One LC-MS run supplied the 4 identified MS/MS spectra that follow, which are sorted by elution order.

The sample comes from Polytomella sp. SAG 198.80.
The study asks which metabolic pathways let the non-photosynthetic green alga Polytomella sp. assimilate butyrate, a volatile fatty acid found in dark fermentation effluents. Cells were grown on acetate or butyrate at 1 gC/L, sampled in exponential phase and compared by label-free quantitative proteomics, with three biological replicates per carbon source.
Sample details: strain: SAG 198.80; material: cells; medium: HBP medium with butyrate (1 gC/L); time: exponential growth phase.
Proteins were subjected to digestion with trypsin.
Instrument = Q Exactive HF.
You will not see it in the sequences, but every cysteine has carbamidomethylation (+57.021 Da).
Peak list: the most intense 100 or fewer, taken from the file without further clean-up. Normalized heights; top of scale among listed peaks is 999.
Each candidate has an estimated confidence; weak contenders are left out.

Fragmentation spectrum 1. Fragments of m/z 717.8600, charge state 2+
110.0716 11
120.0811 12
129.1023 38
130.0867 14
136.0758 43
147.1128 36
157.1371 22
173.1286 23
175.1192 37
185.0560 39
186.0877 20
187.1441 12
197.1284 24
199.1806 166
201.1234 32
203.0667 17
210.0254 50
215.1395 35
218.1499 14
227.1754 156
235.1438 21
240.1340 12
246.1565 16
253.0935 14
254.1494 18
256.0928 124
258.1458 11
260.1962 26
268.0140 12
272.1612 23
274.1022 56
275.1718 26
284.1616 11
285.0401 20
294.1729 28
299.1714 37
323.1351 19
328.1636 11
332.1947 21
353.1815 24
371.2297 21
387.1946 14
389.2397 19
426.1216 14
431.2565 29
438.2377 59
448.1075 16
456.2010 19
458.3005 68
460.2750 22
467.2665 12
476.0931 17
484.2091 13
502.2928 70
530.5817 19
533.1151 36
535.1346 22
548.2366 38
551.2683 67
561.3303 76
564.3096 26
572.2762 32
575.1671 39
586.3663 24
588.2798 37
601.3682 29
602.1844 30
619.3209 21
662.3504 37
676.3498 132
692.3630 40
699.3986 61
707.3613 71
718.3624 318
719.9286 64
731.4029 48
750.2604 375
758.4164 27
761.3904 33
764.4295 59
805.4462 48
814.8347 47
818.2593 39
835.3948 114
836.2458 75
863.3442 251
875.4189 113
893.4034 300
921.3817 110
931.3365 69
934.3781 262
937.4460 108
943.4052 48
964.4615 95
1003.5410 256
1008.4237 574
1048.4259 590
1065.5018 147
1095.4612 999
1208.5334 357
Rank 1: LLLSN[+0.9840]GCDTAEIK, 0.99
Identified fragments: 1095.4612 [y10], 1008.4237 [y9], 1208.5334 [y11], 893.4034 [y8], 199.1806 [a2], 227.1754 [b2], 676.3498 [y6], 561.3303 [y5], 129.1023 [y1-H2O], 548.2366 [y10++], 147.1128 [y1], 260.1962 [y2], 460.2750 [y4], 371.2297 [y3-H2O], 389.2397 [y3], 130.0867 [y1-NH3]

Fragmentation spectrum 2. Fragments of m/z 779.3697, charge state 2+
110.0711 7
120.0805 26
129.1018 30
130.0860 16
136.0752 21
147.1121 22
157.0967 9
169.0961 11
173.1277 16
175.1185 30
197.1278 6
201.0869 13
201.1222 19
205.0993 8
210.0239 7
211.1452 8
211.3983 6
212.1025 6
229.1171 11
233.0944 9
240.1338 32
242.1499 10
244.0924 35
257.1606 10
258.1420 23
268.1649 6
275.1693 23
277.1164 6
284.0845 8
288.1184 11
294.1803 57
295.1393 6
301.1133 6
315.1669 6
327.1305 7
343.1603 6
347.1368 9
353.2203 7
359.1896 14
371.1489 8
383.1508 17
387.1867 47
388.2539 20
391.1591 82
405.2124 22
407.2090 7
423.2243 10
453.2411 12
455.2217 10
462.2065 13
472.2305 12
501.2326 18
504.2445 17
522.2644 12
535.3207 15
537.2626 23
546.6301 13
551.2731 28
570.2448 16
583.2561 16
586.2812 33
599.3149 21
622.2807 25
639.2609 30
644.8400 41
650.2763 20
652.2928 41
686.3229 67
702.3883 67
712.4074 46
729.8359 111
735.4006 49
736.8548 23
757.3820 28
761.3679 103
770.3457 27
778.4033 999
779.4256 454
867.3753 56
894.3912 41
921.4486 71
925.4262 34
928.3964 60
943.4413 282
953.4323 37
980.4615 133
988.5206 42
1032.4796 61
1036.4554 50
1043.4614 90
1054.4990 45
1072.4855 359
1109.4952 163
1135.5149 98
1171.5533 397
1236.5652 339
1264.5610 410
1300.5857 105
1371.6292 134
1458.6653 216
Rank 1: VSAEVEGEALGAEFK + a sodium ion in place of a proton (+21.982 Da) (site open), 0.90
Identified fragments: 1264.5610 [b13], 1171.5533 [y11], 1072.4855 [y10], 1236.5652 [a13], 943.4413 [y9], 1458.6653 [y14], 1371.6292 [y13], 729.8359 [y14++], 1300.5857 [y12], 1135.5149 [b12], 686.3229 [y13++], 294.1803 [y2], 735.4006 [y7], 387.1867 [b4], 894.3912 [b9], 925.4262 [y9-H2O], 586.2812 [y11++], 240.1338 [b3-H2O], 129.1018 [y1-H2O], 551.2731 [y5], 120.0805 [imm. F], 258.1420 [b3], 147.1121 [y1], 405.2124 [y3-H2O], 201.1222 [int(EV-CO)], 130.0860 [y1-NH3], 359.1896 [a4], 201.0869 [int(AE)], 472.2305 [y9++], 229.1171 [int(EV)], 288.1184 [int(SAE)], 169.0961 [b2-H2O], 242.1499 [int(ALG)], 423.2243 [y3], 277.1164 [int(EF)]

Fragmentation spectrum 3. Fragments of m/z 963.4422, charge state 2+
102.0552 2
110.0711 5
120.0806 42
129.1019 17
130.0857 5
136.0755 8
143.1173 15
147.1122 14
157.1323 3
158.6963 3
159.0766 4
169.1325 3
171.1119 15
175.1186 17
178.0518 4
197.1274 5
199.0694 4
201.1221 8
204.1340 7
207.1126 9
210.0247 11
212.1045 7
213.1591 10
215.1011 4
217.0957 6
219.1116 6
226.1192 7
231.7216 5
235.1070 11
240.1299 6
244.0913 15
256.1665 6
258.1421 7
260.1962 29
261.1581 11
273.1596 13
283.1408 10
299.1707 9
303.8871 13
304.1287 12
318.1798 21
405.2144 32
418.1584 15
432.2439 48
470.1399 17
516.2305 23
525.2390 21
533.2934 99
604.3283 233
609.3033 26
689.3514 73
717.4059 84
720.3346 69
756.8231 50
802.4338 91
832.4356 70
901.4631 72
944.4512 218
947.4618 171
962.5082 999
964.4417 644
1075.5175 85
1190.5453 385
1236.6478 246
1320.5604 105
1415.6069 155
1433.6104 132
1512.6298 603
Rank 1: GIFSSNEDQDDIATGDLK picked at isotope +1, 0.99
Identified fragments: 1190.5453 [y11], 604.3283 [y6], 947.4618 [y9], 1415.6069 [y13-H2O], 533.2934 [y5], 1075.5175 [y10], 717.4059 [y7], 832.4356 [y8], 432.2439 [y4], 120.0806 [imm. F], 405.2144 [b4], 260.1962 [y2], 318.1798 [b3], 129.1019 [y1-H2O], 244.0913 [int(NE)], 171.1119 [b2], 418.1584 [int(SSNE)], 143.1173 [a2], 147.1122 [y1], 235.1070 [int(FS)], 261.1581 [int(IF)], 207.1126 [int(FS-CO)], 217.0957 [int(FS-H2O)], 130.0857 [y1-NH3], 159.0766 [int(TG)], 102.0552 [imm. E]

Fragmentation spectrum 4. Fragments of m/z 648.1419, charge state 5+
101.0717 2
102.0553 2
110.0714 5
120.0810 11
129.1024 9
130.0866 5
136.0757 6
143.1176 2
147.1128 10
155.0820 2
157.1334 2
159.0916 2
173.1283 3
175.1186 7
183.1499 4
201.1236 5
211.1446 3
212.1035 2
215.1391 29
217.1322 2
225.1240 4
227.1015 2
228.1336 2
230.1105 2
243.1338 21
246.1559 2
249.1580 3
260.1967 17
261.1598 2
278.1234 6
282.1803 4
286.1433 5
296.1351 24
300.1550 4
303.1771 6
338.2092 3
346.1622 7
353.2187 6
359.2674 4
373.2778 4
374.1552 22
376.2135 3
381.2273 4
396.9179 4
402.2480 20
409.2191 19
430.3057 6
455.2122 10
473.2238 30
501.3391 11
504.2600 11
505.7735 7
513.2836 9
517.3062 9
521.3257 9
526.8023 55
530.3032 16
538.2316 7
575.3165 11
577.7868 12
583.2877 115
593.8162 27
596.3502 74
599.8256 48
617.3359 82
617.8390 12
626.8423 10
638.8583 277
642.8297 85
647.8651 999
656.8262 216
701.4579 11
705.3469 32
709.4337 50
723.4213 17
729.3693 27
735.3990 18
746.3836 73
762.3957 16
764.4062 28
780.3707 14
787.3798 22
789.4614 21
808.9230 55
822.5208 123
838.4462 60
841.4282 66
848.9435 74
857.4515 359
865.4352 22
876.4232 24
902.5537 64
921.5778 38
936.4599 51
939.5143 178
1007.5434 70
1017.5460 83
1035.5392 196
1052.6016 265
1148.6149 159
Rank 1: SAHLWEGLRDFPLPFGRPLTAQESQVQR picked at isotope +1, 0.99
Identified fragments: 857.4515 [y15++], 656.8262 [b11++], 583.2877 [b10++], 617.3359 [y5], 848.9435 [y15-NH3++], 746.3836 [y6], 808.9230 [y14++], 705.3469 [b12++], 764.4062 [b20+++], 729.3693 [y19+++], 296.1351 [b3], 876.4232 [b8-H2O], 402.2480 [y3], 409.2191 [b4], 735.3990 [y13++], 530.3032 [y4], 120.0810 [imm. F], 513.2836 [y4-NH3], 175.1186 [y1], 278.1234 [b3-H2O], 303.1771 [y2], 110.0714 [imm. H], 300.1550 [int(EGL)], 101.0717 [imm. Q], 102.0553 [imm. E], 159.0916 [imm. W]